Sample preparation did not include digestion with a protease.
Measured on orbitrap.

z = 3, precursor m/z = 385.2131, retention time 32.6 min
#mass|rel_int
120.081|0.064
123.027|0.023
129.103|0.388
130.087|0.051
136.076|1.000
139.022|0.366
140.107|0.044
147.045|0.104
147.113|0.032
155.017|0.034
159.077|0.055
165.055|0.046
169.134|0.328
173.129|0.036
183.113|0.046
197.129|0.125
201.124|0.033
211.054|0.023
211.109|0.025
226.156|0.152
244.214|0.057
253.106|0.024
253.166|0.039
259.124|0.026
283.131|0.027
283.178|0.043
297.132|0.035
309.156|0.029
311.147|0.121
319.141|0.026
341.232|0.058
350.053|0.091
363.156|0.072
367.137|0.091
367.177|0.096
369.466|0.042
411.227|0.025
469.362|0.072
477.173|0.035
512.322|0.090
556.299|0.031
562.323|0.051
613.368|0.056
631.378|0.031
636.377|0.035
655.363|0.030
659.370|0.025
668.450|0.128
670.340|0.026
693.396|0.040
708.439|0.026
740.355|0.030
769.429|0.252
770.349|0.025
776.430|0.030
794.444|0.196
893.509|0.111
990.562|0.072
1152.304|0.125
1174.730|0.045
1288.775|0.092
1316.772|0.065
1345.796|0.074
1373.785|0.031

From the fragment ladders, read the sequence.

Precursor at m/z 385.2131 and 3+, hence neutral mass 1152.617 Da.

y series, read from the C-terminus, beginning at water plus a proton (19.018):
y2 283.131: +264.113 = a gap that fits T + Y (order open)
y3 411.227: +128.096 = K
y5 636.377: +225.150 = a gap that fits K + P (order open)
y6 693.396: +57.019 = G
y7 794.444: +101.048 = T
y8 893.509: +99.065 = V
y9 990.562: +97.053 = P
MH+ exceeds the last y ion by 163.06, corresponding to Y

So far the sequence reads YPVTG<gap 225.150>K<gap 264.113>, with masses in place of the unread parts.

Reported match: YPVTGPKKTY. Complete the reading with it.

225.150: PK, 225.148 by calculation
264.113: TY, 264.111 by calculation
Peptide mass: 1152.618 Da (calculated).

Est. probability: 99%
Peak assignments:
| m/z | ion |
|---|---|
| 136.076 | Imm-Y |
| 283.131 | y2+ |
| 283.178 | internal GPK |
| 411.227 | y3+ |
| 636.377 | y5+ |
| 693.396 | y6+ |
| 776.430 | y7-H2O+ |
| 794.444 | y7+ |
| 893.509 | y8+ |
| 990.562 | y9+ |